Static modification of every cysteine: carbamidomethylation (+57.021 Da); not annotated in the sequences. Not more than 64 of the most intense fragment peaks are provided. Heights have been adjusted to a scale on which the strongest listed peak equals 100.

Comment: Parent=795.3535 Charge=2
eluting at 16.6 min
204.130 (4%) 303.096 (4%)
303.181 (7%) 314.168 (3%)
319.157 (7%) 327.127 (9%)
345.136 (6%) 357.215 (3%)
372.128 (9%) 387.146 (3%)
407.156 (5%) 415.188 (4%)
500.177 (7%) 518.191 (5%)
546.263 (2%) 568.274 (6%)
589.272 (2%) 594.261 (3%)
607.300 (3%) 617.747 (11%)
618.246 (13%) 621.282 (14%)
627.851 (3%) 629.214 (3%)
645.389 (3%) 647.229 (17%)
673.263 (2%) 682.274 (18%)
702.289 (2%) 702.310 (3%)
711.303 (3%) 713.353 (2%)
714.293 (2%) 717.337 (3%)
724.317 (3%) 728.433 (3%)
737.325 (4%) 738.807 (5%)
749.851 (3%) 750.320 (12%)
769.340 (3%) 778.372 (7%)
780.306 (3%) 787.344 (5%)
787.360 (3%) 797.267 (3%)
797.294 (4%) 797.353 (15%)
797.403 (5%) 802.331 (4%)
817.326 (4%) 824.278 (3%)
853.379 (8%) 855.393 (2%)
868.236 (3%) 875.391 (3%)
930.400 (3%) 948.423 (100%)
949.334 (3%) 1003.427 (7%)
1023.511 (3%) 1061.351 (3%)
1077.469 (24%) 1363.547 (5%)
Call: ILEACEHMTSDQR (medium, 70%)
Fragment matches:
204.130 (4%)(?) 303.096 (4%)(?)
303.181 (7%)(y2) 314.168 (3%)(?)
319.157 (7%)(?) 327.127 (9%)(?)
345.136 (6%)(?) 357.215 (3%)(?)
372.128 (9%)(?) 387.146 (3%)(?)
407.156 (5%)(?) 415.188 (4%)(?)
500.177 (7%)(?) 518.191 (5%)(?)
546.263 (2%)(?) 568.274 (6%)(?)
589.272 (2%)(?) 594.261 (3%)(?)
607.300 (3%)(?) 617.747 (11%)(y10++)
618.246 (13%)(y10++ 13C) 621.282 (14%)(?)
627.851 (3%)(?) 629.214 (3%)(?)
645.389 (3%)(?) 647.229 (17%)(?)
673.263 (2%)(y11-H2O++) 682.274 (18%)(y11++)
702.289 (2%)(?) 702.310 (3%)(?)
711.303 (3%)(?) 713.353 (2%)(?)
714.293 (2%)(?) 717.337 (3%)(?)
724.317 (3%)(?) 728.433 (3%)(?)
737.325 (4%)(y6) 738.807 (5%)(y12++)
749.851 (3%)(?) 750.320 (12%)(?)
769.340 (3%)(?) 778.372 (7%)(?)
780.306 (3%)(?) 787.344 (5%)(?)
787.360 (3%)(?) 797.267 (3%)(?)
797.294 (4%)(?) 797.353 (15%)(?)
797.403 (5%)(?) 802.331 (4%)(?)
817.326 (4%)(?) 824.278 (3%)(?)
853.379 (8%)(b7) 855.393 (2%)(?)
868.236 (3%)(?) 875.391 (3%)(?)
930.400 (3%)(?) 948.423 (100%)(?)
949.334 (3%)(?) 1003.427 (7%)(y8)
1023.511 (3%)(?) 1061.351 (3%)(?)
1077.469 (24%)(?) 1363.547 (5%)(y11)

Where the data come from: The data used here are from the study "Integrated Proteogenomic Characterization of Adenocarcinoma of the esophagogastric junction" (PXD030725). Sample from Homo sapiens. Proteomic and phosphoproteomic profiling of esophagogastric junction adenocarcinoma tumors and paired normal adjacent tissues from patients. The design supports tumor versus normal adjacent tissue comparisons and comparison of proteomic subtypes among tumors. The protein sample was treated with trypsin for digestion. Measurements were performed with autoflex as the instrument.